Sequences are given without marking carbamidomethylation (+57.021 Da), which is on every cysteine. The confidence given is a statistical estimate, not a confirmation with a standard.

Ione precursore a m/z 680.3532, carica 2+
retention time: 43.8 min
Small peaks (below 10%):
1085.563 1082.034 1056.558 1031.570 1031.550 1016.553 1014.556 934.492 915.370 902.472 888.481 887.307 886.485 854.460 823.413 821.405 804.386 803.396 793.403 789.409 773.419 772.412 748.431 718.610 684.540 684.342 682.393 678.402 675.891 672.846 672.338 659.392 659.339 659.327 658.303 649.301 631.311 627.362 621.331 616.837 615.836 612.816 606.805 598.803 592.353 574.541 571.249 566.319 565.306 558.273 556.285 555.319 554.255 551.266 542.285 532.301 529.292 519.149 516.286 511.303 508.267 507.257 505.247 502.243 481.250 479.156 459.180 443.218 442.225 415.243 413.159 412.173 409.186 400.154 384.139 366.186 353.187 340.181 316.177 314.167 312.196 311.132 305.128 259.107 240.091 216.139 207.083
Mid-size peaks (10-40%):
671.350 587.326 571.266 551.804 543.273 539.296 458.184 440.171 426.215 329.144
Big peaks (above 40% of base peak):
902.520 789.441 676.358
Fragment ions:
* 426.215 = y3 +NHR
* 539.296 = y4 +L
* 676.358 = y5 +H
* 789.441 = y6 +I
* 902.520 = y7 +L
* 1031.570 = y8 +E
* 516.286 = y8^2
* 551.804 = y9^2 +A
* 587.326 = y10^2 +A
* 615.836 = y11^2 +G
* 329.144 = b4
* 458.184 = b5 +E
* 571.266 = b6 +L
* 684.342 = b7 +I
* 821.405 = b8 +H
* 934.492 = b9 +L
* 409.186 = y3-NH3
* 659.339 = y5-NH3
* 772.412 = y6-NH3
* 1014.556 = y8-NH3
* 1085.563 = y9-NH3
* 240.091 = b3-H2O
* 311.132 = b4-H2O
* 440.171 = b5-H2O
* 803.396 = b8-H2O
* 543.273 = a6
* 671.350 = prec-H2O^2
* 314.167 = int(AEL)
Potential peptides:
#1 EGAAELIHLNHR (prob. 99%)
Modifications: none; Molecular formula: C58H94N20O18; Error: -10.0 ppm; Explained intensity: 56%; Backbone bonds with an ion: 9 of 11; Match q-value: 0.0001; Measured neutral mass: 1358.692 Da; Peptide ends: one end was not made by the enzyme

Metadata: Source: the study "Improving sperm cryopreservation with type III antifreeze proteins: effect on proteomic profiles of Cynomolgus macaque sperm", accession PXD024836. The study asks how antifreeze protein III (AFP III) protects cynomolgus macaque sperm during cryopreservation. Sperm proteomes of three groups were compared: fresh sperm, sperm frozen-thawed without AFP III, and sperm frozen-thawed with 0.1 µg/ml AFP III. Proteins were digested with trypsin. Instrument used: timsTOF Pro.